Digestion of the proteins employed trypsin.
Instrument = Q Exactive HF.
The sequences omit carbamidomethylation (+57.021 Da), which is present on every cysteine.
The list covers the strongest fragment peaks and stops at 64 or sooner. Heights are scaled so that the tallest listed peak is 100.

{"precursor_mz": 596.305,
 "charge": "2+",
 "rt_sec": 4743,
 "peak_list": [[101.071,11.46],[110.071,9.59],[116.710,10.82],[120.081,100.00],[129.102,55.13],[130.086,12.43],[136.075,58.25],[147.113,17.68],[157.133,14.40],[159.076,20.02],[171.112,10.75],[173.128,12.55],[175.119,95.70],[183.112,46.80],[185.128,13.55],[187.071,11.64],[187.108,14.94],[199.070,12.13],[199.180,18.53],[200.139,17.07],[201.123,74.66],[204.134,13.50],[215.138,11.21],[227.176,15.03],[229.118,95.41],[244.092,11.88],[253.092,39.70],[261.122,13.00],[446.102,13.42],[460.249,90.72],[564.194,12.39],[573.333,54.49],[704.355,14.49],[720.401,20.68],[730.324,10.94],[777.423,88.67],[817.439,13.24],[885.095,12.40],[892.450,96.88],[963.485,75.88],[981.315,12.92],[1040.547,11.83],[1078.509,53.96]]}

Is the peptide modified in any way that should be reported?
Yes. Modification entry: deamidation on N4.

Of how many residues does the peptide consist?
11 residues long.

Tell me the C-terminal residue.
R (arginine).

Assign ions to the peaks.
175.119 is y1, 460.249 is y4, 573.333 is y5, 720.401 is y6, 777.423 is y7, 892.450 is y8, 963.485 is y9, 1078.509 is y10, 229.118 is b2, 201.123 is a2, 159.076 is internal DA-CO, 171.112 is internal LG, 187.071 is internal DA, 244.092 is internal AN(+0.98)G, 120.081 is immonium F

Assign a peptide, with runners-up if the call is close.
LDAN(+0.98)GFLGVER (prob. 99%)

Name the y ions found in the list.
y1, y4, y5, y6, y7, y8, y9 and y10.

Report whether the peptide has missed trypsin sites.
Count: 0.